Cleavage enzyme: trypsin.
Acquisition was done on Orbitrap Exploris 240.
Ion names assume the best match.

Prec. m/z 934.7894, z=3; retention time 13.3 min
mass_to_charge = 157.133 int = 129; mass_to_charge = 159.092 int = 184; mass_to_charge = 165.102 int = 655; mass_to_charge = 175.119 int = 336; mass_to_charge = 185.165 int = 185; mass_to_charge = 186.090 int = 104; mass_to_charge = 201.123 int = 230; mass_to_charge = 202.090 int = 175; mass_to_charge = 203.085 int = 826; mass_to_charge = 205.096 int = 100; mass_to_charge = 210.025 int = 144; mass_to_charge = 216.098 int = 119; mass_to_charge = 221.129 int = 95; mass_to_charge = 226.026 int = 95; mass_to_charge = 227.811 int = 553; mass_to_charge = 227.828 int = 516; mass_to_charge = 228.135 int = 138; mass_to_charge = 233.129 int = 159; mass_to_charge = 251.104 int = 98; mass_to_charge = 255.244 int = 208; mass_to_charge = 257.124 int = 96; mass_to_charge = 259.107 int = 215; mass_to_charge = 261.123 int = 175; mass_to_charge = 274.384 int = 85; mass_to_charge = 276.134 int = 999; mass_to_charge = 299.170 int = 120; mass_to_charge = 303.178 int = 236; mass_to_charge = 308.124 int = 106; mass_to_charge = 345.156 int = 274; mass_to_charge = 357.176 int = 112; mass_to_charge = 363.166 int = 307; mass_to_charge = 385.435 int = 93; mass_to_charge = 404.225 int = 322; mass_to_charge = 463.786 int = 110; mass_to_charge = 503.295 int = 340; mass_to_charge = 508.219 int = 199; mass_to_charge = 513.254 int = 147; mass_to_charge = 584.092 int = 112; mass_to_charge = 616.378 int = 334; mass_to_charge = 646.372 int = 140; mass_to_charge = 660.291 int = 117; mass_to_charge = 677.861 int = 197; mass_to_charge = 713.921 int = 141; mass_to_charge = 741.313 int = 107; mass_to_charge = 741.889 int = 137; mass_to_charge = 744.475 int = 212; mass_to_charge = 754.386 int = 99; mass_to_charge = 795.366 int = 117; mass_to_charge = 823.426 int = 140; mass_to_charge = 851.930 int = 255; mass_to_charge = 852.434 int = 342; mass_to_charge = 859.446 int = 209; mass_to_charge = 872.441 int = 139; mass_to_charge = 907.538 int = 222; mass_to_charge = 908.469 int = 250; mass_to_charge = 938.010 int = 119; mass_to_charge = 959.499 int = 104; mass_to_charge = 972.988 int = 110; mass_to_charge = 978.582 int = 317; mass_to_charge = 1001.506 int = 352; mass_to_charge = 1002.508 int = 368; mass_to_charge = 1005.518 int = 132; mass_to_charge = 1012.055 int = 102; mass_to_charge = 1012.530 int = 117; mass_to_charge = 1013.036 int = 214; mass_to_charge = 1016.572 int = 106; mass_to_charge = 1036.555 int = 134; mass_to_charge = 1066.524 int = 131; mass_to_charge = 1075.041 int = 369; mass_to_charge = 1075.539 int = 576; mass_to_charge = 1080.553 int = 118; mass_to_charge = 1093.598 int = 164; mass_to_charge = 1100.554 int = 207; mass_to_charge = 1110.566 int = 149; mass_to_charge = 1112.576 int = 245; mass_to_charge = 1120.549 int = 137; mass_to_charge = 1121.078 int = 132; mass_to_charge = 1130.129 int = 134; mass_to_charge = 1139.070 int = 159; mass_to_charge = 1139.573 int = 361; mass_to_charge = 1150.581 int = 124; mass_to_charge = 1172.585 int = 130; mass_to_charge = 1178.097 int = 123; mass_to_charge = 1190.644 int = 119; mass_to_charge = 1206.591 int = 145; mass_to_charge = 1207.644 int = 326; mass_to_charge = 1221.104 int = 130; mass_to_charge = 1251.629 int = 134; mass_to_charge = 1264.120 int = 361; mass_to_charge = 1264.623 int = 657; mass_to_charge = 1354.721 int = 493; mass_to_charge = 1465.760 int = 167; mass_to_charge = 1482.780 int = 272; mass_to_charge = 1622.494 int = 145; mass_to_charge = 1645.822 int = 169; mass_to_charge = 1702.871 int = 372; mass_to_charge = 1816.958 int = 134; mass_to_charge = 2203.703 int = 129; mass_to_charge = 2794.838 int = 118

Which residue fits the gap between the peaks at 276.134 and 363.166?
Difference 87.032, in line with serine (S) (residue mass 87.032).

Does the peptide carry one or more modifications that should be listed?
Modifications to report: none.

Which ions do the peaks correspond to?
175.119 → y1 +R
303.178 → y3 +GA
404.225 → y4 +T
503.295 → y5 +V
616.378 → y6 +L
744.475 → y7 +K
907.538 → y8 +Y
978.582 → y9 +A
1093.598 → y10 +D
1207.644 → y11 +N
1354.721 → y12 +F
677.861 → y12(2+)
1482.780 → y13 +Q
741.889 → y13(2+)
1645.822 → y14 +Y
823.426 → y14(2+)
1702.871 → y15 +G
851.930 → y15(2+)
908.469 → y16(2+) +L
972.988 → y17(2+) +E
1001.506 → y18(2+) +G
1075.041 → y19(2+) +F
1110.566 → y20(2+) +A
1139.070 → y21(2+) +G
1264.120 → y23(2+) +SY
276.134 → b2 +FQ
363.166 → b3 +S
1465.760 → y13-NH3
1066.524 → y19-NH3(2+)
259.107 → b2-NH3
345.156 → b3-H2O
508.219 → b4-H2O
201.123 → int. VT
205.096 → int. FG
216.098 → int. QS
251.104 → int. SY
308.124 → int. SYG
357.176 → int. GELG
852.434 → y15(2+) M+1
1075.539 → y19(2+) M+1
1139.573 → y21(2+) M+1
1264.623 → y23(2+) M+1

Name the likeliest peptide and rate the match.
FQSYGAFGELGYQFNDAYKLVTGAR 0.99
Probable co-eluting peptide: EVPPATGILNAADELNVDLIVM[+15.9949]GSHGR, 3+, precursor 935.48. Ions: y5 513.254, y6 660.291, y8 872.441, y10 1100.554